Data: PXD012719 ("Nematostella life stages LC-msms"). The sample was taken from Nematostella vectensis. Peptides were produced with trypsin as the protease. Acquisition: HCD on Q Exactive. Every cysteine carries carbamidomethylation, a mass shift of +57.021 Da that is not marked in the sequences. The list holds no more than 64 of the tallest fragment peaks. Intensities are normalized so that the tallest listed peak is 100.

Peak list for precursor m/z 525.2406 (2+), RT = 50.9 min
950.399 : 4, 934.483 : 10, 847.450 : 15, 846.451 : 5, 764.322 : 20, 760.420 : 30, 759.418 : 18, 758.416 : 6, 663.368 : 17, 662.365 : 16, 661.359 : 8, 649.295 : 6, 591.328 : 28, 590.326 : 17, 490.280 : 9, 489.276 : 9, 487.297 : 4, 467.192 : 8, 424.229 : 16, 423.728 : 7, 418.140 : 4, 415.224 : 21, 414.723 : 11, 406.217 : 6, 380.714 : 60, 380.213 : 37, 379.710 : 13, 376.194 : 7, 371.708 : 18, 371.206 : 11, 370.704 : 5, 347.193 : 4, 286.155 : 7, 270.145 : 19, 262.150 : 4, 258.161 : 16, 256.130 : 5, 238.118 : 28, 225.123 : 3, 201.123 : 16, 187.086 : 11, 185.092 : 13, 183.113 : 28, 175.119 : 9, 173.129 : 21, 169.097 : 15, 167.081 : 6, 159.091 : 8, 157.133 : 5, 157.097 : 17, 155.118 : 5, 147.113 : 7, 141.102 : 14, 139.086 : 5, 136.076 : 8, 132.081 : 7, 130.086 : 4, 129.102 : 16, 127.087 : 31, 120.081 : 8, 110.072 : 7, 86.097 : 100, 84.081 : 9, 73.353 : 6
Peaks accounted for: K-NH3 immonium = 84.081, y1-H2O = 129.102, y1-NH3 = 130.086, y1 = 147.113, W immonium = 159.091, a2 = 258.161, b2 = 286.155, y3 = 347.193, y8-NH3^2 = 467.192, y6 = 649.295, y7 = 764.322, y8 = 950.399
Rank 1: VWDCAAAEK [90%]
Modified residues: only the fixed ones
Molecular formula: C45H68N12O15S
Monoisotopic mass: 1048.4648 Da
Error: +1.8 ppm
Bonds covered: 5 of 8
Protein match: WD40 repeat-like protein (NEMVEDRAFT_v1g94209, A7RUR9)
Taxon: Nematostella vectensis
Stretches of unproven order: C4-A6, A7-E8